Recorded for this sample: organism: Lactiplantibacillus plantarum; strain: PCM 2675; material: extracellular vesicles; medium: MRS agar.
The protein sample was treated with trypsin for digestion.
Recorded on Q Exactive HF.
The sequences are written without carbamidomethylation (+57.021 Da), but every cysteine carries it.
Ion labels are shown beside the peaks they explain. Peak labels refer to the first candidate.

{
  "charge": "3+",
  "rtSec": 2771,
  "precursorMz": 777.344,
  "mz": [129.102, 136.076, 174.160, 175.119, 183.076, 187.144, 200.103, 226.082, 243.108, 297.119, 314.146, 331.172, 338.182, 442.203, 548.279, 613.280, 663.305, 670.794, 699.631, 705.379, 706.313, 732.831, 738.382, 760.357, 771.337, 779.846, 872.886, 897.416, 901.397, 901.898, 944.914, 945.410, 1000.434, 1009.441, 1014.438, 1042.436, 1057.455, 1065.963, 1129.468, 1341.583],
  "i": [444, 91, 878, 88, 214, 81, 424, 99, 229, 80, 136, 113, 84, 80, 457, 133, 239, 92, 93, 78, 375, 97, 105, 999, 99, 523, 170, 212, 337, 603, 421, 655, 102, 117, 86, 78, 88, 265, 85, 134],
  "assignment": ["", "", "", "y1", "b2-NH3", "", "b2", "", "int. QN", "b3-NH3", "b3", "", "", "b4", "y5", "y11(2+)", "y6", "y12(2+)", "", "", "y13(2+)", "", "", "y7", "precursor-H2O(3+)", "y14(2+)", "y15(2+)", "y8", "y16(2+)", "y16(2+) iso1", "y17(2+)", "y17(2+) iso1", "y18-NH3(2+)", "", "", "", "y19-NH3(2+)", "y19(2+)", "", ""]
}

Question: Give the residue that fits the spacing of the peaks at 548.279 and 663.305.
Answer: The residue mass of asparagine (N) with deamidation is 115.027, which matches the gap of 115.026.

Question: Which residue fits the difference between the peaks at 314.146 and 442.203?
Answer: The peaks are 128.057 apart, matching glutamine (Q) with residue mass 128.059.

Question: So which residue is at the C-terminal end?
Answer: R (arginine).

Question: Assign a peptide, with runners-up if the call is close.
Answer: {"AQNQSGWFADDNVHPN(+0.98)TTGNR": 0.95}